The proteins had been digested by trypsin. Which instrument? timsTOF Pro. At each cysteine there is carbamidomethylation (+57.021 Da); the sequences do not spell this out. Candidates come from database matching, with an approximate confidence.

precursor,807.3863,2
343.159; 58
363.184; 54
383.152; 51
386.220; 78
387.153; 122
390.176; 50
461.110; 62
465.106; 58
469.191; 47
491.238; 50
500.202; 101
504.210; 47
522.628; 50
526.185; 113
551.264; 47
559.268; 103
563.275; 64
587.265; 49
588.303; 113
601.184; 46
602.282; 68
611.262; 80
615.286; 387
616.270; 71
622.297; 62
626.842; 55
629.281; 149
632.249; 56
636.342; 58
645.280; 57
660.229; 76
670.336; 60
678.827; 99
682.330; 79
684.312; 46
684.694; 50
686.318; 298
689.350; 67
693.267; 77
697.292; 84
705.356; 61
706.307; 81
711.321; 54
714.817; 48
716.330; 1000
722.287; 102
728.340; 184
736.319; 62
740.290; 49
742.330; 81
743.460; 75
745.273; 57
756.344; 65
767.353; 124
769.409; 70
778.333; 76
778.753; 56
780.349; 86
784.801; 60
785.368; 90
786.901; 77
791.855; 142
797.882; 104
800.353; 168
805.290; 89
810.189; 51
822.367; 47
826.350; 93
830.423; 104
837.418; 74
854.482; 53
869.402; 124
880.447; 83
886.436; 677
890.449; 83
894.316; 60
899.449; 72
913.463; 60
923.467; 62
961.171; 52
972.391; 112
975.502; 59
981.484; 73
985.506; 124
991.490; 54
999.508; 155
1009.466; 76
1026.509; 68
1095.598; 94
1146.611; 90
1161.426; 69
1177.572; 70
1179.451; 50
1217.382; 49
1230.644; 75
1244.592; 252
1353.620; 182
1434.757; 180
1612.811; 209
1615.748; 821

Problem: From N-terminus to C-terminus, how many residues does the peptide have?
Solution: Length: 14 residues.

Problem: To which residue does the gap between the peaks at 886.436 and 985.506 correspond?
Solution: Peak-to-peak difference 99.070; matches valine (V), residue mass 99.068.

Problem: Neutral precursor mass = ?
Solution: 1612.758 Da, obtained as 2 × (m/z − 1.00728).

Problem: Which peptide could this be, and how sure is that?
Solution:
#1 ELQEEVGITPQHFS 0.99

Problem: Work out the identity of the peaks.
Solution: {"y3+": 390.176, "b5-H2O+": 611.262, "y5+": 615.286, "y11++": 622.297, "b5+": 629.281, "y12++": 686.318, "b6-NH3+": 711.321, "y6+": 716.330, "b6+": 728.340, "b7-H2O+": 767.353, "b7+": 785.368, "y8-NH3+": 869.402, "b8-H2O+": 880.447, "y8+": 886.436, "b9-H2O+": 981.484, "y9+": 985.506, "b9+": 999.508, "y12-H2O+": 1353.620}

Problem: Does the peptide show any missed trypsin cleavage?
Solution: Missed sites: 0.

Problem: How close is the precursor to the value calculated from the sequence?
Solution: The m/z calculates to 807.3939, so the error is -9.4 ppm.

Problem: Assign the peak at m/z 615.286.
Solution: The peak at m/z 615.286 comes from y5+, that is, the last 5 residues (PQHFS), charge 1+.

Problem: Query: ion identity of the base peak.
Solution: You are looking at y6+ at m/z 716.330, which corresponds to the last 6 residues (TPQHFS), charge 1+.